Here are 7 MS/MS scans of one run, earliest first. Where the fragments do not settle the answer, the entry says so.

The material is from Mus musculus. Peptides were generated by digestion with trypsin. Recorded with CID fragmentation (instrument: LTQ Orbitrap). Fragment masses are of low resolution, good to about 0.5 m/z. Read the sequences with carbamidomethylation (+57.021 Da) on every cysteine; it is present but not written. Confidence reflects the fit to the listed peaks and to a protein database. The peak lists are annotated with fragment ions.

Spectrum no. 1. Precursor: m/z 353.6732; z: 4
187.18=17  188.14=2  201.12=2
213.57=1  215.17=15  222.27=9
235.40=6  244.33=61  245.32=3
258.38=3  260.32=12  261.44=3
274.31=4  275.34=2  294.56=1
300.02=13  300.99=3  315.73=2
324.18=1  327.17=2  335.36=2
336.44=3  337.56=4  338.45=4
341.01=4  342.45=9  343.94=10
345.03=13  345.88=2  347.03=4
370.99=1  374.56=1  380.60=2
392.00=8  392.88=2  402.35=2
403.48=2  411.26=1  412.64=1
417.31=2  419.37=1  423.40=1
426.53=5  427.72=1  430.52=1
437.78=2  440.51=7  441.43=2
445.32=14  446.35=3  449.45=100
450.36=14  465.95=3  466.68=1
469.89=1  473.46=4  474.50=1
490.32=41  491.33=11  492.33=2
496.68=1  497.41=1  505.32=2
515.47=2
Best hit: no reliable match

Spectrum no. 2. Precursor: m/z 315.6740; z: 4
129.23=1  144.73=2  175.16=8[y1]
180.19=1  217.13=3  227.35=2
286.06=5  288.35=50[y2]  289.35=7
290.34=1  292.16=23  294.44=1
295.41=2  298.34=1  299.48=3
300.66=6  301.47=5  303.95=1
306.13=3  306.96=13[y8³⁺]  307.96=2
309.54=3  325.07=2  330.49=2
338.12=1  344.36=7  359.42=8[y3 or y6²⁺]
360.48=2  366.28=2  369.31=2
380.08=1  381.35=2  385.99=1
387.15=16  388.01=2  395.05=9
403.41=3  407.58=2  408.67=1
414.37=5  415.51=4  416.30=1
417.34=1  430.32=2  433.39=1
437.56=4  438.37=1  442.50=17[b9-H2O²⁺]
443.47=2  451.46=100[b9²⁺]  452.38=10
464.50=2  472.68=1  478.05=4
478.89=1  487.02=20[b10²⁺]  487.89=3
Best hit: VEGGSLDRSALR (high)
Modified residues: none | Calculated mass: 1258.6630 Da | Precursor error: +3.1 ppm

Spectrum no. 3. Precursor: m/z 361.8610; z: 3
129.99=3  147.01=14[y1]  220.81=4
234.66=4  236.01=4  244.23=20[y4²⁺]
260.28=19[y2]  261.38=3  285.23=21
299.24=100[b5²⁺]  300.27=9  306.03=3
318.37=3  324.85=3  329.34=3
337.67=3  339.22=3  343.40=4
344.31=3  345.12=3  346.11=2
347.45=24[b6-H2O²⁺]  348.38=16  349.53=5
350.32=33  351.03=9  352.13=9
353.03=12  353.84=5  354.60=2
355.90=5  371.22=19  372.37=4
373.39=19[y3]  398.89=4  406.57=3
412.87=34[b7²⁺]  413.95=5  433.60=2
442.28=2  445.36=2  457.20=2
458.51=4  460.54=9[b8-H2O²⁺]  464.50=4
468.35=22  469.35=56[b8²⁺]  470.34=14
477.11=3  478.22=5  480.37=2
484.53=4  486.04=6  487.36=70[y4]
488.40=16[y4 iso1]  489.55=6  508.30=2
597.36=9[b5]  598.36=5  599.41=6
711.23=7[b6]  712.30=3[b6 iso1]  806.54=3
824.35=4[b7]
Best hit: (pyro)-QNEELNLLK (high)
Modified residues: cyclisation to pyroglutamate on the N-terminus | Calculated mass: 1082.5608 Da | Precursor error: +0.4 ppm

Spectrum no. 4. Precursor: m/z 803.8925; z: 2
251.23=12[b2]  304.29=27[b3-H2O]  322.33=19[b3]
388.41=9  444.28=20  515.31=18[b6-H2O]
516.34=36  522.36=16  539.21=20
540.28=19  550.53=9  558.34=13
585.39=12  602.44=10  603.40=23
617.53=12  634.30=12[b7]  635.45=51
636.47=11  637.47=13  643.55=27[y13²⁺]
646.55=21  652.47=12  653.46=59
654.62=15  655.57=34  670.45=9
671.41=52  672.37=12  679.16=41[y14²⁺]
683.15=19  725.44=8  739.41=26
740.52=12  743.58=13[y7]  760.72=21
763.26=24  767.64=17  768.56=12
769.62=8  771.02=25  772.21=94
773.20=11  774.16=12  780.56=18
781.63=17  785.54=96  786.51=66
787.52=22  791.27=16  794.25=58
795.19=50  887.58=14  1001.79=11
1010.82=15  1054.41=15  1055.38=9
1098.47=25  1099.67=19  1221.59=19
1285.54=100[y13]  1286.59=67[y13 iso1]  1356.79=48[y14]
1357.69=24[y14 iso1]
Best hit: HLAPGGTMVTYGGM(ox)AK (low); alternatively HLAPGGTM(ox)VTYGGMAK (low)

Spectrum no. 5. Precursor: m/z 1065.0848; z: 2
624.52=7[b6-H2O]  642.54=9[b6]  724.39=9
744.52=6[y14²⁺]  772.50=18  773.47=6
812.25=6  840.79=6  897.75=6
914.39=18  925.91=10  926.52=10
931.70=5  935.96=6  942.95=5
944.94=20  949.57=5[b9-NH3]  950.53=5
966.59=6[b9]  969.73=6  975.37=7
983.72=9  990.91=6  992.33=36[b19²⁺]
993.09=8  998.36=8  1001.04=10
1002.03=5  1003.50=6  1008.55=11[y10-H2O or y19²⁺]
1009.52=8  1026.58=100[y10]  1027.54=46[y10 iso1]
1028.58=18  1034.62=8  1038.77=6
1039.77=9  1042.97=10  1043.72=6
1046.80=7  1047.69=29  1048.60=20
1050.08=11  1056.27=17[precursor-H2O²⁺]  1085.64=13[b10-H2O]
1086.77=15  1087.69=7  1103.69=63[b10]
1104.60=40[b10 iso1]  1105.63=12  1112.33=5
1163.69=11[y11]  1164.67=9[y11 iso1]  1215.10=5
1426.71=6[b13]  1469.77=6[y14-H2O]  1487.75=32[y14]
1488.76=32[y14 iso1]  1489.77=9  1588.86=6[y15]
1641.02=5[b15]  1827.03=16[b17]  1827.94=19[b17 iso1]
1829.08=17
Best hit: LKGELTPNLHPPETIADGVK (high)
Modified residues: none | Calculated mass: 2128.1528 Da | Precursor error: +1.0 ppm

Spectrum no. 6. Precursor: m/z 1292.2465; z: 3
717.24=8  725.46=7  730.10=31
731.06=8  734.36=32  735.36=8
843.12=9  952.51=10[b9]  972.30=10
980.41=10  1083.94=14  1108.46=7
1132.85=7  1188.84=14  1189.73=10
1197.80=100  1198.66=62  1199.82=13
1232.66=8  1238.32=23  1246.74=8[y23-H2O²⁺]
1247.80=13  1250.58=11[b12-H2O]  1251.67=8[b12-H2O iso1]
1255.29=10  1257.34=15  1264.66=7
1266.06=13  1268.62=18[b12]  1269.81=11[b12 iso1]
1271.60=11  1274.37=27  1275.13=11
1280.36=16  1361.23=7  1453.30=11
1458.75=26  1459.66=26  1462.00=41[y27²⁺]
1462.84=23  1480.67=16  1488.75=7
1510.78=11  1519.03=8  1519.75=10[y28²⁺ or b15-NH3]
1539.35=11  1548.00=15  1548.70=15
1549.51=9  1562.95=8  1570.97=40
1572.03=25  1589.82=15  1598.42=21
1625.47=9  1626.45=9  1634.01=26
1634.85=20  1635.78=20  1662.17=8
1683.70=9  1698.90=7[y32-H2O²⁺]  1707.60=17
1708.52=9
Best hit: MSLEFATGDSTQPNGGLSHTGTPKPPGVQM(ox)DQPCCR (fairly high)
Modified residues: oxidation on M30 | Calculated mass: 3873.7179 Da | Precursor error: -0.1 ppm

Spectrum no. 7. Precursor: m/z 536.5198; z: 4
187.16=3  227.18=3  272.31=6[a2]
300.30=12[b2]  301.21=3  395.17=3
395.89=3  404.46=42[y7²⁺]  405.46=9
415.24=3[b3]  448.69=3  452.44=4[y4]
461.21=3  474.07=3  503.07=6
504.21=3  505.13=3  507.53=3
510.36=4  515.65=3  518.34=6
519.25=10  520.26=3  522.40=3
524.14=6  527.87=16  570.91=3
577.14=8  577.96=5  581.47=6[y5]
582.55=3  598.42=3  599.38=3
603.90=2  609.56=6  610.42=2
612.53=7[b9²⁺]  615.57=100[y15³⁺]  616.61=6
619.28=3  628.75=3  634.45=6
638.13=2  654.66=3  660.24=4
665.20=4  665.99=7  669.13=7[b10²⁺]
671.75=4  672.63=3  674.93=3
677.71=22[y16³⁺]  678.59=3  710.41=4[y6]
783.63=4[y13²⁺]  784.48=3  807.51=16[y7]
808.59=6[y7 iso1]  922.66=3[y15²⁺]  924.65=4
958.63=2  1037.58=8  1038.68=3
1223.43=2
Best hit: LWDYFFHTLIPEEAHPK (high)
Modified residues: none | Calculated mass: 2142.0575 Da | Precursor error: -3.4 ppm